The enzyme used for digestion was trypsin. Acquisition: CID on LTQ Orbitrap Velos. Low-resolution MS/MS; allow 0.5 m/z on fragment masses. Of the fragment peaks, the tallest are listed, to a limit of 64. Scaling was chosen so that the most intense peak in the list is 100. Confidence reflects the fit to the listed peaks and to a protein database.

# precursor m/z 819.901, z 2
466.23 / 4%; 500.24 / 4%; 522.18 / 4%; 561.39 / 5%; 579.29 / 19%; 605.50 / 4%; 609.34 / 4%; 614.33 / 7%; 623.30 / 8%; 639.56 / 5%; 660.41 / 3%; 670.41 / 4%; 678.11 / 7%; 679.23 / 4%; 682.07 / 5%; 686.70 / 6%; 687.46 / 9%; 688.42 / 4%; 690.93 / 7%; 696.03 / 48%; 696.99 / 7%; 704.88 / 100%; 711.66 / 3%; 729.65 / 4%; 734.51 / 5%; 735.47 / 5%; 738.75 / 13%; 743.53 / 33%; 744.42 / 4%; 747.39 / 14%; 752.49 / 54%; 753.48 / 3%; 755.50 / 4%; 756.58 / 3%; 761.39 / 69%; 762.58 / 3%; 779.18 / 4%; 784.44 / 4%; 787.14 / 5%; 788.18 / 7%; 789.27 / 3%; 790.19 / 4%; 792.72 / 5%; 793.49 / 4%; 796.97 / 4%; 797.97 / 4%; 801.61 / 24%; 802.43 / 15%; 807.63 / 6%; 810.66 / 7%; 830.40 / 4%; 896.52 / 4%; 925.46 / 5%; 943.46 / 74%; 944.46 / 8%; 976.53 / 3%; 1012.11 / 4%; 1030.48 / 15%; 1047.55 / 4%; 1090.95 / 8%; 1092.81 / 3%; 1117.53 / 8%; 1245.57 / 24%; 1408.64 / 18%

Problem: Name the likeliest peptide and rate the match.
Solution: RVEDNESISSQYLV
Estimated confidence: confident

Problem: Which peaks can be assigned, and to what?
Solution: y4 (522.18), y5 (609.34), y8 (896.52), b4 (500.24), b5 (614.33), b6 (743.53), b7 (830.40), b8 (943.46), b9 (1030.48), b10 (1117.53), b11 (1245.57), b12 (1408.64), b12++ (704.88), b13++ (761.39), b8-H2O (925.46), b13-H2O++ (752.49), b6 isotope (744.42), b8 isotope (944.46)